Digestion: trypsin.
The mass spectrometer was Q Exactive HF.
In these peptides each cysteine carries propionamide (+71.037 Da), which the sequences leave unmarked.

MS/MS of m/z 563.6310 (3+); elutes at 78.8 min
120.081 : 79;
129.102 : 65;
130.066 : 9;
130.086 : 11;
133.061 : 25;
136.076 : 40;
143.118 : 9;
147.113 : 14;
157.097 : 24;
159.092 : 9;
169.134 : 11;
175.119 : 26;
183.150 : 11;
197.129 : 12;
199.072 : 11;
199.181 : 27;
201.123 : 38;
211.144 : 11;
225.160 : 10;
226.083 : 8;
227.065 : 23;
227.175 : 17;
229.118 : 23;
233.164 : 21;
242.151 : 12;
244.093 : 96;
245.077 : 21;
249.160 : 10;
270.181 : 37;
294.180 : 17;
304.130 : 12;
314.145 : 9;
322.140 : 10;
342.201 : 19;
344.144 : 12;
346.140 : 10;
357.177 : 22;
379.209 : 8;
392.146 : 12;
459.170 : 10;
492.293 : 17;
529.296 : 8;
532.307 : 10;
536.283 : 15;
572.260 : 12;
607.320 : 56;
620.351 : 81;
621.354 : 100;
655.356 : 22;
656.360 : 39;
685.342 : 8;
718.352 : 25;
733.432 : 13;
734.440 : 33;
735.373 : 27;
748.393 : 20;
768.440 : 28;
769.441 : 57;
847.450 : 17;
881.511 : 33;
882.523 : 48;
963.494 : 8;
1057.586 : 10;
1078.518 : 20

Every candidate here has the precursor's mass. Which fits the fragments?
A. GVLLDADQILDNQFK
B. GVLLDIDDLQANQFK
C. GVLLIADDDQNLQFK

B.

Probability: 99%
Assignments:
120.081 imm(F)
129.102 a2
130.086 y1-17
147.113 y1
157.097 b2
270.181 b3
294.180 y2
314.145 int QAN
342.201 int LLD
344.144 int DID
459.170 int DIDD
536.283 y4
607.320 y5
718.352 y6-17
735.373 y6
963.494 y8
1078.518 y9
Likely co-fragmented peptide: DQILYLFGR (2+), giving y1 175.119, b2 244.093, b3 357.177, y3 379.209, y4 492.293, y5 655.356, y6 768.440